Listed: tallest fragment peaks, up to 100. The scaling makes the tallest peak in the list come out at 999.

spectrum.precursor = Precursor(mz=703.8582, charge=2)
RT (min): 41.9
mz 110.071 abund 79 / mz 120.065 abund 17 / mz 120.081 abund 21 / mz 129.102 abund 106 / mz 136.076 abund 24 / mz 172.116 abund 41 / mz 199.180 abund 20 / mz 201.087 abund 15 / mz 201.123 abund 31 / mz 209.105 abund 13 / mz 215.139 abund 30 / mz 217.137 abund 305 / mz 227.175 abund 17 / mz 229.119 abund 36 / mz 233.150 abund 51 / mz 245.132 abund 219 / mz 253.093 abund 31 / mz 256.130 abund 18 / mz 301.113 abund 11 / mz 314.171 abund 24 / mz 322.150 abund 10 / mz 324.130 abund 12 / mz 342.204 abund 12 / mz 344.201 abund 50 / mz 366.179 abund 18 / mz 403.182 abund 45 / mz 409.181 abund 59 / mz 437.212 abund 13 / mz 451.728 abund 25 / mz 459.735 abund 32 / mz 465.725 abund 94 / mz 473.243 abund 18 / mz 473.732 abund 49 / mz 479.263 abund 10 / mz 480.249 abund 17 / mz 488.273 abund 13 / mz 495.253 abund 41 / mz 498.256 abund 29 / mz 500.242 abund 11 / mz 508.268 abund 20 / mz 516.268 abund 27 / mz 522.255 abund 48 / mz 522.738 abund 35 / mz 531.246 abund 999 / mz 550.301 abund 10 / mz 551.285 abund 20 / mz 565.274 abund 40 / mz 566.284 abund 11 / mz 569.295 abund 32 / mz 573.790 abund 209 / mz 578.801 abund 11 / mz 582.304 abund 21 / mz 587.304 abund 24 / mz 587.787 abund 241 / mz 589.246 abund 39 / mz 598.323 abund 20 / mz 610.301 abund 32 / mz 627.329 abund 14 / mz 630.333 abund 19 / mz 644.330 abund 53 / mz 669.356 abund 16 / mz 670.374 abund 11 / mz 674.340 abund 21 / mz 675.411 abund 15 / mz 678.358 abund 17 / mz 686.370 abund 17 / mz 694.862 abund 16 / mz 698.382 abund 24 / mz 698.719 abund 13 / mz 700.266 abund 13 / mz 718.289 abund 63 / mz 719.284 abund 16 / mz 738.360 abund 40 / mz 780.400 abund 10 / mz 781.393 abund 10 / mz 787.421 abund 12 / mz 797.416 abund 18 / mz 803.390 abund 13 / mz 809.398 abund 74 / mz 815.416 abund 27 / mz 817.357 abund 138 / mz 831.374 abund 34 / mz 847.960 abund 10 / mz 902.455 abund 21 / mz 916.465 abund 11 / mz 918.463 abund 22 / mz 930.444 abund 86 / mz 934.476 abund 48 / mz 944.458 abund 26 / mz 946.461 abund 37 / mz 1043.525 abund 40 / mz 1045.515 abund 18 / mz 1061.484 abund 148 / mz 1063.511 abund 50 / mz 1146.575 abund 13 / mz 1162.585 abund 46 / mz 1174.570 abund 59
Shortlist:
#1 MLVEHQAHDILT	99%
Modifications: none; Molecular formula: C61H99N17O19S; Calculated monoisotopic mass: 1405.7024 Da; Precursor mass error: -0.4 ppm; Explained intensity: 62%; Bonds covered: 10 of 11; Taxon: Homo sapiens; Residues whose order the peaks leave open: M1-L2
Fragment ions: 110.071 Imm-H, 120.065 y1+, 199.180 int(IL-CO), 201.123 int(VE-CO), 209.105 int(AH), 215.139 y2-H2O+, 217.137 a2+, 227.175 int(IL), 229.119 int(VE), 233.150 y2+, 245.132 b2+, 253.093 int(HD), 324.130 int(AHD), 342.204 int(LVE), 344.201 b3+, 366.179 int(VEH), 437.212 int(AHDI), 473.243 b4+, 473.732 b8++, 479.263 int(LVEH), 531.246 b9++, 582.304 a5+, 587.787 b10++, 598.323 y5+, 610.301 b5+, 644.330 b11++, 669.356 y6+, 738.360 b6+, 797.416 y7+, 809.398 b7+, 916.465 y8-H2O+, 918.463 a8+, 934.476 y8+, 946.461 b8+, 1045.515 y9-H2O+, 1061.484 b9+, 1063.511 y9+, 1146.575 a10+, 1162.585 y10+, 1174.570 b10+

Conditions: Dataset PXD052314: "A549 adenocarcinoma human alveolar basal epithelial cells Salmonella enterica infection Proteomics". Species listed for the study: Escherichia coli and Homo sapiens. Experimental condition: strain: A549; material: cells. The spectra come from peptides that were not subjected to protease digestion. Instrument and fragmentation method: Orbitrap Exploris 480, HCD.